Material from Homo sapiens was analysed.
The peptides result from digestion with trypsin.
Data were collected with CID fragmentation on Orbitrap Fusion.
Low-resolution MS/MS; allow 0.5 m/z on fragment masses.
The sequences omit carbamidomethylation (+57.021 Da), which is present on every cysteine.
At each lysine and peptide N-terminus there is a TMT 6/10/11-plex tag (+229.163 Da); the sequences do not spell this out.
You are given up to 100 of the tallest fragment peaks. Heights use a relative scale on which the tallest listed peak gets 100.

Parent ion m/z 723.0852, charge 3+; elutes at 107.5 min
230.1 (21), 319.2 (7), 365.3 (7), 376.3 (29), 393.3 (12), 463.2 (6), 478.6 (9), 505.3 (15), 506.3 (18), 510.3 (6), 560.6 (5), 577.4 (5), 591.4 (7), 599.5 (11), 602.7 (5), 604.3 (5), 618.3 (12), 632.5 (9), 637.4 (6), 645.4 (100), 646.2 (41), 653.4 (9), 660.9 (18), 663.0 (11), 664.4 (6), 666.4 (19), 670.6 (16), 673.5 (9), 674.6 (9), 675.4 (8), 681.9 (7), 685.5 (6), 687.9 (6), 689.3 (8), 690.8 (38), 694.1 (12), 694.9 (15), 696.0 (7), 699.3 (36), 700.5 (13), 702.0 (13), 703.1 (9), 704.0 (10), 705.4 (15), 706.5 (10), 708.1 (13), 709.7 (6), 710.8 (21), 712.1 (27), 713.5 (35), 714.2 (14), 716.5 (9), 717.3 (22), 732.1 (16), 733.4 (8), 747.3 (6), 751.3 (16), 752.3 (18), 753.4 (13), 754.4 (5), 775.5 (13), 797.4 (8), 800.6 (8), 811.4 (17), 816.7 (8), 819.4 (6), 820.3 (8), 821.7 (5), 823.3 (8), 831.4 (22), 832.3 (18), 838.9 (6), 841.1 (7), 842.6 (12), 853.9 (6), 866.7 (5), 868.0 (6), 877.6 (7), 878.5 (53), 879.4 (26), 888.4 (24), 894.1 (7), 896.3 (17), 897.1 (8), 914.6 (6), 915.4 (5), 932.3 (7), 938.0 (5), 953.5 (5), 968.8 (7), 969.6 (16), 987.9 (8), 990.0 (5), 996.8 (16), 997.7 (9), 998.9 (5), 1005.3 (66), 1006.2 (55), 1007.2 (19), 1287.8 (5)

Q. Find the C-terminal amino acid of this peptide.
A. K (lysine).

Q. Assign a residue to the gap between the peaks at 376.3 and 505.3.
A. The residue mass of glutamate (E) is 129.0, which matches the gap of 129.0.

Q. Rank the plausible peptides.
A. YICPDKINSIEK, confident

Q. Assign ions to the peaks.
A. a1 (365.3), y1 (376.3), b1 (393.3), y2 (505.3), b2 (506.3), y3 or b6++ (618.3), y7++ (645.4), b3 (666.4), y8-H2O++ (694.1), y4 (705.4), precursor-H2O+++ (717.3), b8++ (732.1), b9++ (775.5), y5 (819.4), y10++ (831.4), b5 (878.5), b5 iso1 (879.4)

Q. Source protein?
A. E3 ubiquitin-protein ligase DTX3L (DTX3L, Q8TDB6), residues 248 to 259.

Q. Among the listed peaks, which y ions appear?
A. y1, y2, y4, y5, y7 and y10.

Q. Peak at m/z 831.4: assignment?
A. The peak at m/z 831.4 belongs to y10++, i.e. the last 10 residues (CPDKINSIEK), charge 2+.

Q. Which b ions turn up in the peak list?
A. b1, b2, b3, b5, b8 and b9.